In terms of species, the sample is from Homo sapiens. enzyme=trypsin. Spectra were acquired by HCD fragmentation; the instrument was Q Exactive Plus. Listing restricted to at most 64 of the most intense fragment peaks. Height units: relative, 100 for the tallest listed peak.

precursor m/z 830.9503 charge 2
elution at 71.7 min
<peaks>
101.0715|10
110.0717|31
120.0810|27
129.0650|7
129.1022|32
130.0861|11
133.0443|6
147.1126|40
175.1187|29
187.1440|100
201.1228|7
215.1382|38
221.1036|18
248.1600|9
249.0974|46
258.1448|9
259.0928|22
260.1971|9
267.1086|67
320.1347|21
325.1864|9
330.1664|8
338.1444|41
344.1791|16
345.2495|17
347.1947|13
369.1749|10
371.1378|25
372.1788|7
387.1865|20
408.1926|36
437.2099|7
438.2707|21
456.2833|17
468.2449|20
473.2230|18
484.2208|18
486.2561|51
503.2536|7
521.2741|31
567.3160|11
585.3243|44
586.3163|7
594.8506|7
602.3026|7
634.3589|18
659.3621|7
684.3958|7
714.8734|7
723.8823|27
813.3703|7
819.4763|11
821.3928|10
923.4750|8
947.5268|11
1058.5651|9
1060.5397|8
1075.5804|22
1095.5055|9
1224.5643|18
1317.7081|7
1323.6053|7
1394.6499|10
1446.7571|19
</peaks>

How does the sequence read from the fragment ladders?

A precursor at m/z 830.9503 with charge 2+ means a neutral mass of 1659.886 Da.

Series: y; read from: C-terminus; start: water plus a proton (19.018):
y1 147.1126: +128.0948 = K
y2 248.1600: +101.0474 = T
y3 408.1926: +160.0326 = C(+57.02)
y4 521.2741: +113.0815 = L/I
y5 634.3589: +113.0848 = L/I
y6 819.4763: +185.1174 = K(+57.02)
y7 947.5268: +128.0505 = Q
y8 1075.5804: +128.0536 = Q
y10 1317.7081: +242.1277 = tentatively E + L/I, or K + N, order unknown
y11 1446.7571: +129.0490 = E
From the last y ion to the whole peptide (MH+): 214.14 = tentatively L/I + T, order unknown

The b ladder begins at 1.007 (a proton) and is read from the N-terminus:
b2 215.1382: +214.1309 = tentatively L/I + T, order unknown
b3 344.1791: +129.0409 = E
b4 473.2230: +129.0439 = E

Given the precursor mass, the b ion at 473.2230 and the y ion at 1075.5804 break bonds that are 113.10 apart: L/I

From these steps alone: [214.1309]EELQQK(cam)LLC(cam)TK. L is written for L/I.

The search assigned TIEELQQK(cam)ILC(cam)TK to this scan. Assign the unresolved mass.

TI weighs 214.132, for the gap of 214.1309.
The peptide's calculated mass is 1659.887 Da.

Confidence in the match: good, 90%
Peak identities: 101.0715 (imm. Q) | 129.1022 (y1-H2O) | 130.0861 (y1-NH3) | 133.0443 (imm. C(cam)) | 147.1126 (y1) | 187.1440 (a2) | 215.1382 (b2) | 248.1600 (y2) | 344.1791 (b3) | 372.1788 (internal IEE) | 408.1926 (y3) | 473.2230 (b4) | 521.2741 (y4) | 634.3589 (y5) | 659.3621 (y10++) | 714.8734 (y11-H2O++) | 723.8823 (y11++) | 819.4763 (y6) | 947.5268 (y7) | 1058.5651 (y8-NH3) | 1075.5804 (y8) | 1317.7081 (y10) | 1446.7571 (y11)